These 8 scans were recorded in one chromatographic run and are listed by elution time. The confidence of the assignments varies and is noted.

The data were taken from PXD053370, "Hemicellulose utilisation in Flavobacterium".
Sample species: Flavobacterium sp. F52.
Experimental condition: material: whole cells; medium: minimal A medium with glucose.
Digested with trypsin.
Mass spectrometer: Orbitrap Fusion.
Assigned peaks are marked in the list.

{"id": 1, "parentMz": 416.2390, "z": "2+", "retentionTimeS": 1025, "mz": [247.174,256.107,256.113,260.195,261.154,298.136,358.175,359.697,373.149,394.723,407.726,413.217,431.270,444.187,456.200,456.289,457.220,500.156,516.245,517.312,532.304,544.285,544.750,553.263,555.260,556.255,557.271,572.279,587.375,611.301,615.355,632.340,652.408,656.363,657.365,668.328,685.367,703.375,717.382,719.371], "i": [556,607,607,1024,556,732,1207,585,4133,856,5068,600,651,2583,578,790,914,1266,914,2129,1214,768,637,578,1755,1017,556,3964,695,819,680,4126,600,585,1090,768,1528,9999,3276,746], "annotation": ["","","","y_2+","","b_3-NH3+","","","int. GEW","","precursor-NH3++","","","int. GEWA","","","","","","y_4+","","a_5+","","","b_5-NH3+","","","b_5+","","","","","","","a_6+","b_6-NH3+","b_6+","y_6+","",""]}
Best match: KGEWALK
Chance of being right: 80%

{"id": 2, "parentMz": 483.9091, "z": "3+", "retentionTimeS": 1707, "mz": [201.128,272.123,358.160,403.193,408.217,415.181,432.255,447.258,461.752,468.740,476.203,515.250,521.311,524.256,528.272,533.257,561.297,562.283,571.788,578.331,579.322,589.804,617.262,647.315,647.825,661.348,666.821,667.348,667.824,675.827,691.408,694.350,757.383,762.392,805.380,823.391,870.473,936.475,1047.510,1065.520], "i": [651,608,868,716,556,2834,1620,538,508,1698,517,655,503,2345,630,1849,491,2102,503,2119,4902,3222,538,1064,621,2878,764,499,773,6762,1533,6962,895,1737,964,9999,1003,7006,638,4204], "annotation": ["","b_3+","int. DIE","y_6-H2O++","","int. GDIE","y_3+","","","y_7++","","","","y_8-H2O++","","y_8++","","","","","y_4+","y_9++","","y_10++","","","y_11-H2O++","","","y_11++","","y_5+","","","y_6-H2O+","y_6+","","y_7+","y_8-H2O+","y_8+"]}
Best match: VGDIELEDFKER
Chance of being right: 99%
Mods: none
Calculated monoisotopic mass: 1448.7147 Da
Bonds covered: 9 of 11
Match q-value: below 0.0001
Residues the ladder does not order: K10-R12

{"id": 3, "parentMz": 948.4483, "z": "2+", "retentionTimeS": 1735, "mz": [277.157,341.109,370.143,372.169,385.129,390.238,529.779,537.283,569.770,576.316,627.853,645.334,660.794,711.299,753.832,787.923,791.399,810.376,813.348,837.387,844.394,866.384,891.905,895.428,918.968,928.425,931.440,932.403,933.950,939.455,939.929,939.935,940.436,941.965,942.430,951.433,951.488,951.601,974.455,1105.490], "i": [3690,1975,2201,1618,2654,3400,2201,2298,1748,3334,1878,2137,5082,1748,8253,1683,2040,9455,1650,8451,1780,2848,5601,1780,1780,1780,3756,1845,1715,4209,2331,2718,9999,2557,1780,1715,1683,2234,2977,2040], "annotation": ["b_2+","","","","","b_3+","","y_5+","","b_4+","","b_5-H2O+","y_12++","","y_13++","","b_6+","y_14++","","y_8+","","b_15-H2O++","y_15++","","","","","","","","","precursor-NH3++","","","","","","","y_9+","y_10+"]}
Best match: IYLWSQMHGNESTTTK
Chance of being right: 99%
Mods: none
Calculated monoisotopic mass: 1894.8883 Da
Bonds covered: 8 of 15
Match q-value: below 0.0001
Residues the ladder does not order: S5-Q6, G9-E11, S12-K16

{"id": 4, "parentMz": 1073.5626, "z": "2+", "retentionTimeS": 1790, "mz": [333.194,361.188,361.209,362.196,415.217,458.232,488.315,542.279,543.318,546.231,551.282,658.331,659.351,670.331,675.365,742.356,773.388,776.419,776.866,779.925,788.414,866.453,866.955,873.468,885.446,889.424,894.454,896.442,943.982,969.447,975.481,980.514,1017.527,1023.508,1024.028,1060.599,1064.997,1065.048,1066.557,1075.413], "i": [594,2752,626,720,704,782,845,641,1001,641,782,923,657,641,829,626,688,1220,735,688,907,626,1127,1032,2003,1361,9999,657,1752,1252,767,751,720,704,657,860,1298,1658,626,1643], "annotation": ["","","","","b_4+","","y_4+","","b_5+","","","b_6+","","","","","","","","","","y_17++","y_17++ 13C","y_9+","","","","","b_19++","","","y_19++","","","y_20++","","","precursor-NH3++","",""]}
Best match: VSIDKDNTTIVSGAGEADIIK
Chance of being right: 90%
Mods: none
Calculated monoisotopic mass: 2145.1165 Da
Bonds covered: 8 of 20
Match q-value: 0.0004
Residues the ladder does not order: I3-D4, N7-S12, G13-A17, D18-I19, I20-K21

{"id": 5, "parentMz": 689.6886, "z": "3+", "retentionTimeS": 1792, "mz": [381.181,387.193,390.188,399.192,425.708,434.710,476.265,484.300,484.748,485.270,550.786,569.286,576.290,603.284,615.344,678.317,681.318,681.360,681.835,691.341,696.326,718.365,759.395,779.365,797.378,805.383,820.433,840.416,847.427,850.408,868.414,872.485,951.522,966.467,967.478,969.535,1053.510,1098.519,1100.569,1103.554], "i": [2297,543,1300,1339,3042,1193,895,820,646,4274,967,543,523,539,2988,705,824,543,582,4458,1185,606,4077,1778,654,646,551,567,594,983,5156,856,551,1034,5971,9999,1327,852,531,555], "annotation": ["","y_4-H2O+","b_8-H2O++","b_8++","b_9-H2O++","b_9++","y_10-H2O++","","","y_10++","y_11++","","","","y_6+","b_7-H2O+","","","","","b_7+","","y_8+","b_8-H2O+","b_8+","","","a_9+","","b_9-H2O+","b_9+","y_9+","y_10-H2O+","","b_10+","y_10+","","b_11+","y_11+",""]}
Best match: HLESAGTTAVMPLGSPIGSNK
Chance of being right: 90%
Mods: none
Calculated monoisotopic mass: 2066.0466 Da
Bonds covered: 8 of 20
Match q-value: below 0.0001
Residues the ladder does not order: H1-T7, G14-S15, P16-K21

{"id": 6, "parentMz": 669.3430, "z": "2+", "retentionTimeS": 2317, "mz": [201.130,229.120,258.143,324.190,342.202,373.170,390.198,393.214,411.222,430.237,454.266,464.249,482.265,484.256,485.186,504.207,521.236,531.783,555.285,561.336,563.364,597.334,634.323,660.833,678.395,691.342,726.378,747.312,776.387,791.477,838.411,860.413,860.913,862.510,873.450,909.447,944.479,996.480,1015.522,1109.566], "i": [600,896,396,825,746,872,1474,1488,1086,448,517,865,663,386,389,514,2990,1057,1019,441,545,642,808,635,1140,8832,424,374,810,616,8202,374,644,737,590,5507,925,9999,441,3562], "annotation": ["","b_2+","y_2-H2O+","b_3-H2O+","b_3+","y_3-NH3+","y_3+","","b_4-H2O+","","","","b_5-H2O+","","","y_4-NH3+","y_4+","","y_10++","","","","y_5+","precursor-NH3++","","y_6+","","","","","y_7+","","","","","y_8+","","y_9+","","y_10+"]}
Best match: EVISAFGLMNEK
Chance of being right: 99%
Mods: none
Calculated monoisotopic mass: 1336.6697 Da
Bonds covered: 8 of 11
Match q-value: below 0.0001
Residues the ladder does not order: E1-V2, N10-K12

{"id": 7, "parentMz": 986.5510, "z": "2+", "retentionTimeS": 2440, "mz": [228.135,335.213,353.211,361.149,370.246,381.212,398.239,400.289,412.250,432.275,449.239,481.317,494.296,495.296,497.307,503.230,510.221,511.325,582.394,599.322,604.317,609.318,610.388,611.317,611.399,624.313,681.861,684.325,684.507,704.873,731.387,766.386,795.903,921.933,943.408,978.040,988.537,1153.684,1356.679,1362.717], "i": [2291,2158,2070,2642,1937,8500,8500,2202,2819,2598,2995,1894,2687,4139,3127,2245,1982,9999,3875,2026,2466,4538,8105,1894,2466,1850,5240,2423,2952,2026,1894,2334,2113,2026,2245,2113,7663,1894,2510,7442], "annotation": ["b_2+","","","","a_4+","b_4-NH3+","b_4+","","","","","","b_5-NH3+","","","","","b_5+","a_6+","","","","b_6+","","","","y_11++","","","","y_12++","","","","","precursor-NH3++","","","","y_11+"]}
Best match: QVAVLVPTTILAYQHYR
Chance of being right: 90%
Mods: none
Calculated monoisotopic mass: 1971.0942 Da
Bonds covered: 4 of 16
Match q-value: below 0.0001
Residues the ladder does not order: Q1-V2, A3-V4, P7-R17

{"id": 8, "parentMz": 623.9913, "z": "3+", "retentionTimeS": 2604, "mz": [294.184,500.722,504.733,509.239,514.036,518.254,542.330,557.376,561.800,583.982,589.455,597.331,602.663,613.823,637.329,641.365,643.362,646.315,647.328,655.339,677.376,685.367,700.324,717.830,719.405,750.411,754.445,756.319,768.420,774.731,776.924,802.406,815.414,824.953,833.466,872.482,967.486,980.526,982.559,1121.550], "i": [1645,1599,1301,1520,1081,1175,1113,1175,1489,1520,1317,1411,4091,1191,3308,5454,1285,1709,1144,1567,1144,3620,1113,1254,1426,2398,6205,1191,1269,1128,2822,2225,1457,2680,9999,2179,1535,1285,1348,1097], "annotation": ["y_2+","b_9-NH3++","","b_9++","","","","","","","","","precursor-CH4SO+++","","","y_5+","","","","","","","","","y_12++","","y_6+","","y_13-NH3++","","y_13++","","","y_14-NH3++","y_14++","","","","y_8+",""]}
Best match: GM[Oxidation]LDNVNKEVISFLFK
Chance of being right: 90%
Mods: oxidation on M2
Calculated monoisotopic mass: 1868.9706 Da
Bonds covered: 8 of 15
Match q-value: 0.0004
Residues the ladder does not order: G1-M2, N5-K8, S12-L14, F15-K16